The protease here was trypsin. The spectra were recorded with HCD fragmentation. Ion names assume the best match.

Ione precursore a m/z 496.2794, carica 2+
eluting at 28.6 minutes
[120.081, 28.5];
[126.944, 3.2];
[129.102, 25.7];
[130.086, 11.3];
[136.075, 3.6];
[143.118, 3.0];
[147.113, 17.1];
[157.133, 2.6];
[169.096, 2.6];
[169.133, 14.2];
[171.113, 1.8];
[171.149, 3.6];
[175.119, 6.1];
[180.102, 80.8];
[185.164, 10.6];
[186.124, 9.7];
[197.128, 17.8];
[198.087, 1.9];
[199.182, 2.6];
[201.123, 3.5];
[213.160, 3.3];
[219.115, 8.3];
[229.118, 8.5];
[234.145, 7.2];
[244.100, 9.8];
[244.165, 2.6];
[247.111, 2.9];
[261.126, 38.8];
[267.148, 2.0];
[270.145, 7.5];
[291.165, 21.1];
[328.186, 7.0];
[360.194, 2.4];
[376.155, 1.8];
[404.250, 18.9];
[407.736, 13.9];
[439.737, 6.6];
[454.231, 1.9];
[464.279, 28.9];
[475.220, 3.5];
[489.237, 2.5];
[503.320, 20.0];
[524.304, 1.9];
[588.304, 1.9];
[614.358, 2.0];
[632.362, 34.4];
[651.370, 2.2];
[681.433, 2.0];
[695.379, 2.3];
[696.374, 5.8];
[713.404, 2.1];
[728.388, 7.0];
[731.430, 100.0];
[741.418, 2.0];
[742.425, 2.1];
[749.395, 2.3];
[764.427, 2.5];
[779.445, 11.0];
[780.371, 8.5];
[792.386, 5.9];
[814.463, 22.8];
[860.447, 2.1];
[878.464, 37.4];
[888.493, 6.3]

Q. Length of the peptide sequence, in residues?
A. 9 residues long.

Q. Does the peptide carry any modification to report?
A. Yes, it carries oxidation on M2.

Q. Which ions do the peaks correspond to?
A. 129.102 [y1-H2O]; 130.086 [y1-NH3]; 143.118 [int. LG-CO]; 147.113 [y1]; 171.113 [int. LG]; 185.164 [int. VL-CO]; 197.128 [b2-CH4SO]; 201.123 [int. VE-CO]; 213.160 [int. VL]; 219.115 [int. M(+15.99)V-CO]; 229.118 [int. VE]; 234.145 [y2]; 247.111 [int. M(+15.99)V]; 261.126 [b2]; 291.165 [y3]; 328.186 [int. VEV]; 360.194 [b3]; 376.155 [int. M(+15.99)VE]; 404.250 [y4]; 407.736 [y8-CH4SO(2+)]; 439.737 [y8(2+)]; 464.279 [parent-CH4SO(2+)]; 475.220 [int. M(+15.99)VEV]; 489.237 [b4]; 503.320 [y5]; 524.304 [b5-CH4SO]; 588.304 [b5]; 632.362 [y6]; 731.430 [y7]; 814.463 [y8-CH4SO]; 860.447 [y8-H2O]; 878.464 [y8]

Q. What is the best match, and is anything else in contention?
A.
* IM(+15.99)VEVLGSK	99%